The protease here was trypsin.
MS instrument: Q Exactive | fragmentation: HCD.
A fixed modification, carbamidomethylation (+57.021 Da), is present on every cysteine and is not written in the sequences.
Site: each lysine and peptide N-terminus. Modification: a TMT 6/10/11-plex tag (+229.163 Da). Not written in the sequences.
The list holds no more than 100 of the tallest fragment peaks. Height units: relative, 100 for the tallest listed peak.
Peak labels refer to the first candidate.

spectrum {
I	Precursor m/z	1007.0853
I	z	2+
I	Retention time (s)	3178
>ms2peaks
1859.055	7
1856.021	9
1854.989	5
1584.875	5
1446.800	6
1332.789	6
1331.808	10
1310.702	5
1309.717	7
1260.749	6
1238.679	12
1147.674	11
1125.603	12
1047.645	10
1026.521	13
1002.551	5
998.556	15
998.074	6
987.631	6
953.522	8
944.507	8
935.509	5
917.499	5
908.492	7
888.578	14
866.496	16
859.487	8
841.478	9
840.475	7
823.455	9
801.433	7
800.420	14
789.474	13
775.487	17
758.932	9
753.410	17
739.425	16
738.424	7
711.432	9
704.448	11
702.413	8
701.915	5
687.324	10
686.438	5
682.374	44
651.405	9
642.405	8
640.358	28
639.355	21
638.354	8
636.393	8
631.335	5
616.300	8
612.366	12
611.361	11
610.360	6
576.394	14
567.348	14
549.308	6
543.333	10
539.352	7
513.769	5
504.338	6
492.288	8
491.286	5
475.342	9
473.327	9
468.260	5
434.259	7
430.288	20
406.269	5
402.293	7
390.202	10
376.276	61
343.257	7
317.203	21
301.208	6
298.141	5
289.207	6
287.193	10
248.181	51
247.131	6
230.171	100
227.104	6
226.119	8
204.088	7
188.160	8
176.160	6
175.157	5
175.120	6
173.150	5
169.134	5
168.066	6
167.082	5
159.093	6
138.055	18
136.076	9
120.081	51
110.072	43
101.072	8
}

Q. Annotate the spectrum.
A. 376.276: y(1) +K, 475.342: y(2) +V, 576.394: y(3) +T, 704.448: y(4) +Q, 775.487: y(5) +A, 888.578: y(6) +L, 987.631: y(7) +V, 1147.674: y(8) +C, 1260.749: y(9) +L, 1331.808: y(10) +A, 1446.800: y(11) +D, 317.203: b(1) +S, 430.288: b(2) +L, 567.348: b(3) +H, 682.374: b(4) +D, 753.410: b(5) +A, 866.496: b(6) +L, 1026.521: b(7) +C, 513.769: b(7)(2+), 1125.603: b(8) +V, 1238.679: b(9) +L, 1309.717: b(10) +A, 686.438: y(4)-H2O, 840.475: y(13)-NH3(2+), 289.207: a(1), 402.293: a(2), 539.352: a(3), 998.074: precursor-H2O(2+), 998.556: precursor-NH3(2+), 101.072: immonium Q, 110.072: immonium H, 230.171: intact tag

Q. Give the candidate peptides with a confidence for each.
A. SLHDALCVLAQTVK (confidence 99%)

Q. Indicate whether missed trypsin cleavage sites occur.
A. There are none.

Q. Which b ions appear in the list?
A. b1, b2, b3, b4, b5, b6, b7, b8, b9 and b10.

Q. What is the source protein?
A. T-complex protein 1 subunit beta (CCT2, P78371), residues 389 to 402.